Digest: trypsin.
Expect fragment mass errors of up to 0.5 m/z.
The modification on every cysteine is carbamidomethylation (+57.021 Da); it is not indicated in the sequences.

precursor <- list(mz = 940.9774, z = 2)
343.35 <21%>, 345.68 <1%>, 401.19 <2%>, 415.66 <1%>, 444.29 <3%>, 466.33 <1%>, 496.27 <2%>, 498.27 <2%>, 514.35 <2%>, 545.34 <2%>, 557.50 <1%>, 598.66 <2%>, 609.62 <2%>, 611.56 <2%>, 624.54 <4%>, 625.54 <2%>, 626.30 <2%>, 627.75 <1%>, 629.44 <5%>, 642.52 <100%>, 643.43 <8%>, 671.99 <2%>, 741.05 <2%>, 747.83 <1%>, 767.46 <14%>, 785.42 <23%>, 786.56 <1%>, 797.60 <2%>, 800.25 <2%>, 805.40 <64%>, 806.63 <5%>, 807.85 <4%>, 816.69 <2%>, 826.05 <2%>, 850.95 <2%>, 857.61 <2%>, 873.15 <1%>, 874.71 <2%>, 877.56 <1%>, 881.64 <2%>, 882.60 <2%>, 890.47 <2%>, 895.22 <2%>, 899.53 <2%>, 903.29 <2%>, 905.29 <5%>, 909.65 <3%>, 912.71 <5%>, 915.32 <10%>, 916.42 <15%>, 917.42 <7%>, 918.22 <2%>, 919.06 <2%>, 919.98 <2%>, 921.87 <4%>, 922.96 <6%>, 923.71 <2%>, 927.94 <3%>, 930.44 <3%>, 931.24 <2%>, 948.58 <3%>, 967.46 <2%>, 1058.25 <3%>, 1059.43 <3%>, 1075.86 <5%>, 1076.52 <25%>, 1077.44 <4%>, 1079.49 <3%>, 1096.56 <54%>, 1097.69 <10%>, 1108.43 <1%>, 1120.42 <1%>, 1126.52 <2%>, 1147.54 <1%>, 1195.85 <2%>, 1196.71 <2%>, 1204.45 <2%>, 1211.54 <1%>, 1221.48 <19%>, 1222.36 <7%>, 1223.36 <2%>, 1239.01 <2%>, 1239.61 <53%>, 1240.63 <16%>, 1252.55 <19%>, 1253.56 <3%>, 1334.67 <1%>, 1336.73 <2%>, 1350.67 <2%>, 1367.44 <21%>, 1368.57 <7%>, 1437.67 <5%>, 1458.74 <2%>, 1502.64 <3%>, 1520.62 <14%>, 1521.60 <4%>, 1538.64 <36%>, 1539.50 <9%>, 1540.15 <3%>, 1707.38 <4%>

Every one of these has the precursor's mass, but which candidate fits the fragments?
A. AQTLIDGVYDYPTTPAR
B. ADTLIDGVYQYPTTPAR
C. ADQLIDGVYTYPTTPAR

B, namely ADTLIDGVYQYPTTPAR. How many b and y ions match? 12 for A, 23 for B and 11 for C.

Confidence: firm
Peak assignments:
343.35 y3
444.29 y4
514.35 b5
629.44 b6
642.52 y6
643.43 y6 13C
741.05 y13 2+
767.46 b8-H2O
785.42 b8
786.56 b8 13C
805.40 y7
915.32 y8-H2O
916.42 y8-NH3
917.42 y8-NH3 13C
930.44 b9-H2O
948.58 b9
1076.52 b10
1077.44 b10 13C
1079.49 y9-NH3
1096.56 y9
1097.69 y9 13C
1221.48 b11-H2O
1222.36 b11-H2O 13C
1239.61 b11
1240.63 b11 13C
1252.55 y11
1253.56 y11 13C
1367.44 y12
1368.57 y12 13C
1437.67 b13
1520.62 b14-H2O
1538.64 b14
1539.50 b14 13C